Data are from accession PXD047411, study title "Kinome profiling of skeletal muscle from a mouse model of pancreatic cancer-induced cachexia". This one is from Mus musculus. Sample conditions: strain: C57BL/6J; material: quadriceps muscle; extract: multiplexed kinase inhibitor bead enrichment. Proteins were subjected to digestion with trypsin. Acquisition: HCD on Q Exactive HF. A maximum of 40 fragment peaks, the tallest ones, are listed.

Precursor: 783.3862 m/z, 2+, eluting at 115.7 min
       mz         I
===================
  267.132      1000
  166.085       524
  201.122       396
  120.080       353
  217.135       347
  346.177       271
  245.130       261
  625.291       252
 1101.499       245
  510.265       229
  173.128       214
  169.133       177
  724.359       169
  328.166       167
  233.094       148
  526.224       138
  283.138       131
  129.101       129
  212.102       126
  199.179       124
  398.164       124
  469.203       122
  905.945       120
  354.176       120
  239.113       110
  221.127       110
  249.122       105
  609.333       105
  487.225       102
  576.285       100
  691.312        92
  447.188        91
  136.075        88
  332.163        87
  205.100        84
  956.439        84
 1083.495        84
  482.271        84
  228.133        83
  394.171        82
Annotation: 120.080 (imm. F), 166.085 (y_1), 173.128 (internal-VT-28), 201.122 (internal-VT), 205.100 (internal-MT-28), 212.102 (internal-PN), 217.135 (a_2), 228.133 (internal-AGV), 233.094 (internal-MT), 245.130 (b_2), 249.122 (y_2-18), 267.132 (y_2), 283.138 (internal-PNA), 328.166 (b_3-18), 332.163 (internal-TMV), 346.177 (b_3), 354.176 (internal-PNAA), 398.164 (internal-DPNA), 447.188 (internal-TMVD), 510.265 (internal-PNAAGV), 576.285 (b_5), 691.312 (b_6), 1083.495 (b_11-18), 1101.499 (b_11)
Assignment: IMTMVDPNAAGVVTF 99%
PTMs: none
Molecular formula: C69H112N16O21S2
Backbone bonds with an ion: 7 of 14
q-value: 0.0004
Protein: Alpha-actinin-3 (Actn3, O88990)
Location: 803-817
Taxon: Mus musculus
Neutral mass: 1564.758 Da